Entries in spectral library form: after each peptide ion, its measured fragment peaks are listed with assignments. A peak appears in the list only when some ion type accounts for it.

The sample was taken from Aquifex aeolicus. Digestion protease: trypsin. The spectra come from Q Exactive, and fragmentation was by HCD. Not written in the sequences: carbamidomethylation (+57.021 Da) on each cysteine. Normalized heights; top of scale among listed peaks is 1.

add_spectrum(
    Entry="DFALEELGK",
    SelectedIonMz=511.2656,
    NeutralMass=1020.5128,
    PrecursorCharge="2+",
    data={187.107: (0.138, "y2-17"), 204.135: (0.212, "y2"), 235.108: (1.000, "a2"), 263.102: (0.305, "b2"), 317.219: (0.155, "y3"), 575.305: (0.163, "y5"), 688.383: (0.393, "y6"), 759.421: (0.582, "y7")}
)
Match confidence: 99%

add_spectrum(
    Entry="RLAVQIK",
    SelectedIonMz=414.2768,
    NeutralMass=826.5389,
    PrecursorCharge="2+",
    data={171.113: (0.030, "int. AV"), 228.134: (0.032, "int. VQ"), 260.197: (0.183, "y2"), 284.682: (0.087, "b5^2"), 341.229: (0.151, "b3"), 371.231: (0.042, "y3-17"), 405.764: (0.084, "p-17^2"), 412.303: (0.082, "a4"), 440.298: (0.587, "b4"), 540.363: (0.156, "a5"), 551.331: (0.075, "b5-17"), 568.357: (1.000, "b5"), 653.446: (0.514, "a6"), 671.446: (0.030, "y6"), 681.441: (0.279, "b6")}
)
Match confidence: 98%

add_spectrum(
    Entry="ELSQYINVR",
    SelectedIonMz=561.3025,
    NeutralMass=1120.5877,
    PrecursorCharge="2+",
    data={175.119: (0.364, "y1"), 215.139: (1.000, "a2"), 243.134: (0.308, "b2"), 312.155: (0.167, "b3-18"), 388.228: (0.295, "y3"), 501.314: (0.326, "y4"), 664.378: (0.883, "y5"), 792.436: (0.342, "y6"), 862.442: (0.216, "y7-17"), 879.466: (0.907, "y7")}
)
Match confidence: 99%

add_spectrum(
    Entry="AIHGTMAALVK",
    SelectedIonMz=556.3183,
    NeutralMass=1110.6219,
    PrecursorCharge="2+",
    data={157.134: (0.268, "a2"), 185.128: (0.062, "b2"), 195.088: (0.112, "int. HG"), 246.181: (0.214, "y2"), 304.178: (0.147, "b3-18"), 322.187: (0.214, "b3"), 359.266: (0.078, "y3"), 430.301: (0.045, "y4"), 455.255: (0.170, "y9-18^2"), 464.258: (1.000, "y9^2"), 632.379: (0.045, "y6"), 682.332: (0.340, "b7"), 733.429: (0.138, "y7"), 753.372: (0.444, "b8"), 790.450: (0.578, "y8"), 866.454: (0.197, "b9"), 927.512: (0.195, "y9"), 965.522: (0.059, "b10")}
)
Match confidence: 99%